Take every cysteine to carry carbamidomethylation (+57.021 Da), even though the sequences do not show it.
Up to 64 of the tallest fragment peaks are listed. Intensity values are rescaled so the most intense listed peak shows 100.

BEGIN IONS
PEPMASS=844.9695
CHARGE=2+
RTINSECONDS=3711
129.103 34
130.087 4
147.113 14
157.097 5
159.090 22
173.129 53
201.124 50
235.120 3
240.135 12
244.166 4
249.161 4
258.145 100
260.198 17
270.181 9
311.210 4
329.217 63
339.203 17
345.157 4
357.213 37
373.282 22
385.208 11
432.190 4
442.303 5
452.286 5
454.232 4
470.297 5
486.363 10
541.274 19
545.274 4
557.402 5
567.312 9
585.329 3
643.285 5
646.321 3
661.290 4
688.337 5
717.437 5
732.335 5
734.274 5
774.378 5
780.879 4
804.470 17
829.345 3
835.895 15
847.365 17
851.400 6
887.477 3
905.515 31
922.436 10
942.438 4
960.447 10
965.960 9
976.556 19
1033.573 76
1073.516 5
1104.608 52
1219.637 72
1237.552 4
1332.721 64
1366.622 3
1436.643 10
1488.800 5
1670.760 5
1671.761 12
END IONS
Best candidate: SLGVLDAGATSCAIILK - 99%
PTMs: only the fixed ones; Chemical formula: C73H129N19O24S; Calculated monoisotopic mass: 1687.9179 Da; Precursor mass error: +3.9 ppm; Intensity explained: 80%; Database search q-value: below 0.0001; Species: Brucella abortus; Neutral mass: 1687.924 Da
Ions assigned:
* 129.103 = y1-H2O+
* 130.087 = y1-NH3+
* 147.113 = y1+
* 157.097 = internal GV
* 173.129 = a2+
* 201.124 = b2+
* 240.135 = b3-H2O+
* 258.145 = b3+
* 260.198 = y2+
* 270.181 = internal LGV
* 329.217 = a4+
* 339.203 = b4-H2O+
* 345.157 = internal CAI
* 357.213 = b4+
* 373.282 = y3+
* 385.208 = internal GVLD
* 432.190 = internal SCAI
* 442.303 = a5+
* 452.286 = b5-H2O+
* 470.297 = b5+
* 486.363 = y4+
* 557.402 = y5+
* 567.312 = b6-H2O+
* 585.329 = b6+
* 717.437 = y6+
* 804.470 = y7+
* 905.515 = y8+
* 976.556 = y9+
* 1033.573 = y10+
* 1104.608 = y11+
* 1219.637 = y12+
* 1332.721 = y13+
* 1488.800 = y15+

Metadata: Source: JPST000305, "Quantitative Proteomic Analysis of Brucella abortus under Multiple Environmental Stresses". Organism(s): Brucella abortus. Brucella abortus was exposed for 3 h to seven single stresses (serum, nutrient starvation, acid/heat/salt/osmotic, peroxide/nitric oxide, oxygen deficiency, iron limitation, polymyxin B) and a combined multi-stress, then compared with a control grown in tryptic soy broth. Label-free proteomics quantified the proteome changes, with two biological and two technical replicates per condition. Sample details: strain: 104-M; material: cells. The digesting enzyme was trypsin. Measurements were performed with Q Exactive as the instrument.